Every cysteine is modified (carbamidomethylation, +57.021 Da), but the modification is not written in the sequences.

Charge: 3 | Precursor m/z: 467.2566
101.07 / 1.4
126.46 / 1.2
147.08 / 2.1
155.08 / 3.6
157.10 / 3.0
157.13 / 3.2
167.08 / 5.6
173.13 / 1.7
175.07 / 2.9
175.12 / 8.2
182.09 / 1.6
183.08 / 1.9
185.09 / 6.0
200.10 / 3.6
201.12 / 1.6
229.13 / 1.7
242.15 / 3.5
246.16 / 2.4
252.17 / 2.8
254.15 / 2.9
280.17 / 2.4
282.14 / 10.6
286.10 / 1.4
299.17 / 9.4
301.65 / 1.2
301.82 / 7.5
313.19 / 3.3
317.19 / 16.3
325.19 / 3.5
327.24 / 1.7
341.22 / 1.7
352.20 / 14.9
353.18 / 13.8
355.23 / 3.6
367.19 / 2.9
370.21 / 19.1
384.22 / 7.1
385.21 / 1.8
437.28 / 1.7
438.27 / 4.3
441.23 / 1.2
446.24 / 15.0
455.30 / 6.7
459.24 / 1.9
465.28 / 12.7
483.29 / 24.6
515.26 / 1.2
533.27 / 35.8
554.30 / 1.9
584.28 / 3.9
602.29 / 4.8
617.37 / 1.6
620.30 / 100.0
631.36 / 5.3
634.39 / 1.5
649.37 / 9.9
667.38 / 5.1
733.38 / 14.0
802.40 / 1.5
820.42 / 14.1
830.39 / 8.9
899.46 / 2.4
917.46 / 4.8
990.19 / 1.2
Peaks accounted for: 101.07 [a1] | 147.08 [internal-SS-CO] | 157.10 [internal-PS-CO] | 167.08 [internal-PS-H2O] | 173.13 [internal-SI-CO] | 175.07 [internal-SS] | 175.12 [y1] | 182.09 [b2-H2O] | 183.08 [b2-NH3] | 185.09 [internal-PS] | 200.10 [b2] | 201.12 [internal-SI] | 229.13 [y2-NH3] | 242.15 [internal-AVA] | 246.16 [y2] | 282.14 [b3-NH3] | 299.17 [b3] | 301.65 [y6-H2O^2] | 317.19 [y3] | 352.20 [b4-H2O] | 353.18 [b4-NH3] | 355.23 [internal-AVAI] | 367.19 [y7^2] | 370.21 [b4] | 385.21 [internal-PSIS] | 446.24 [y4] | 455.30 [a5] | 459.24 [y9^2] | 465.28 [b5-H2O] | 483.29 [b5] | 515.26 [y5-H2O] | 533.27 [y5] | 602.29 [y6-H2O] | 620.30 [y6] | 649.37 [b7-H2O] | 667.38 [b7] | 733.38 [y7] | 802.40 [y8-H2O] | 820.42 [y8] | 899.46 [y9-H2O] | 917.46 [y9]
Top hit: QAVAIPSISSEAAR
Reliability: 0.99
Intensity explained: 84% | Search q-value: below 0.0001 | Source protein: Peptidase M20 dimerisation domain-containing protein (SMACR_06937, A0A8S8ZS56) | Order taken from the database: Q1-A2

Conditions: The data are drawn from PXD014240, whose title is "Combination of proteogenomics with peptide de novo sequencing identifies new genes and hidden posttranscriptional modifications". The sample was obtained from Sordaria macrospora. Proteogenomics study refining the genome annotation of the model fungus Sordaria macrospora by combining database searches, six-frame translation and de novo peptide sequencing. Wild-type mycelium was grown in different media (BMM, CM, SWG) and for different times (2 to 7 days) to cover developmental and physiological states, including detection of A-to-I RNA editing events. The digesting enzyme was trypsin.